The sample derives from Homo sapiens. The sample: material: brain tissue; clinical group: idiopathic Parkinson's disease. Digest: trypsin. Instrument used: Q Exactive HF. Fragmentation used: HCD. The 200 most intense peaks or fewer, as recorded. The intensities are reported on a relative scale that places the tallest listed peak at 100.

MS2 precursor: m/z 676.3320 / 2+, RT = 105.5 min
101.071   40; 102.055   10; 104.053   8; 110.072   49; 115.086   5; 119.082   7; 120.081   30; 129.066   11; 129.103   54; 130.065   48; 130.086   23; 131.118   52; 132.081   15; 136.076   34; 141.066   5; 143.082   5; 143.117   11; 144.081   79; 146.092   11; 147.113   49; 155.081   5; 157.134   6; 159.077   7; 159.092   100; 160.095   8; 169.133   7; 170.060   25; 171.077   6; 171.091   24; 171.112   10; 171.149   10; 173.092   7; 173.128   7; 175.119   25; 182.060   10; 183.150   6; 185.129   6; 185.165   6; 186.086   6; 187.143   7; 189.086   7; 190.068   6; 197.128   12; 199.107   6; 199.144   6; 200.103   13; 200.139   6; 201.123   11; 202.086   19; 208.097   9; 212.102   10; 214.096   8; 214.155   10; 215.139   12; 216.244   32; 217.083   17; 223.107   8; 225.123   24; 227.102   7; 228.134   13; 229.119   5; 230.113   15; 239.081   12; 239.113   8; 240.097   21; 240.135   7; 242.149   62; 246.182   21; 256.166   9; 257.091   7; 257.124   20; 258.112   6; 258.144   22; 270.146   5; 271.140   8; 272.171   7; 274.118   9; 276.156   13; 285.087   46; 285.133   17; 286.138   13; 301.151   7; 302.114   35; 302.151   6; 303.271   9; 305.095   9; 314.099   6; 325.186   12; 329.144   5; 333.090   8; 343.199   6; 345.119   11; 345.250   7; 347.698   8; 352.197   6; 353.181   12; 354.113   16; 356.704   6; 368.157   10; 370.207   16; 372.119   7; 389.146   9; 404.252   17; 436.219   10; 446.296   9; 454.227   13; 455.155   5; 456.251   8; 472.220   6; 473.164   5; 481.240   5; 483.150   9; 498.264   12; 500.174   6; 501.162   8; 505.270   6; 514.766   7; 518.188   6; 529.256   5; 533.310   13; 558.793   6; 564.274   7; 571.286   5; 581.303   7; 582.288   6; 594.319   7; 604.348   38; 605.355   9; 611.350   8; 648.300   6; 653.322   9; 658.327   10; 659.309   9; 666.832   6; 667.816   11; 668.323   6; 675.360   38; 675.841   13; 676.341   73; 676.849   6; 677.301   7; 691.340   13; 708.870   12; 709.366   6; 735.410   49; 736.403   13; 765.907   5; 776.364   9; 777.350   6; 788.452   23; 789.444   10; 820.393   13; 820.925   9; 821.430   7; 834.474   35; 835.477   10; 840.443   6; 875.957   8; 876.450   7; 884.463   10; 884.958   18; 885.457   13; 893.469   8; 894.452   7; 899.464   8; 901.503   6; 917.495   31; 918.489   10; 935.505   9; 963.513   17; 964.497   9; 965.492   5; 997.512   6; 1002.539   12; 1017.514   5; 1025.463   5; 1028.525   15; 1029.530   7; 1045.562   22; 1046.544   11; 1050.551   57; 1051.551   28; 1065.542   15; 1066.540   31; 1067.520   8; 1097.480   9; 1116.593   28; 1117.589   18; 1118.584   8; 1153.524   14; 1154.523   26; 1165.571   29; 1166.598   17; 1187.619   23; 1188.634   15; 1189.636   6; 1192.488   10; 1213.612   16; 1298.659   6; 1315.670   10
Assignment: WDSEVMASTVVK (prob. 99%)
Theoretical neutral mass: 1350.6490 Da
Share of listed intensity explained: 21%
Order taken from the database: M6-S8
Assigned peaks:
- y1, 147.113
- y2, 246.182
- y3, 345.250
- y4, 446.296
- y7, 735.410
- y8, 834.474
- y9, 963.513
- y10, 1050.551
- y11, 1165.571
- b2, 302.114
- b3, 389.146
- b4, 518.188
- y1-H2O, 129.103
- y1-NH3, 130.086
- b4-H2O, 500.174
- a2, 274.118
- prec-NH3(2+), 667.816
- int(VMA), 302.151
- imm(E), 102.055
- imm(M), 104.053
- imm(W), 159.092
- imm(W) 13C, 160.095
- prec-NH3(2+) 13C, 668.323
- y8 13C, 835.477
- y10 13C, 1051.551
Probable second peptide in the scan: LQQQLTQAAQELAAEKEK [z=3] - b2 242.149, y2 276.156, b3 370.207, y3 404.252, b4 498.264, b5 611.350, y7 788.452, y8 917.495, y10 1116.593, y11 1187.619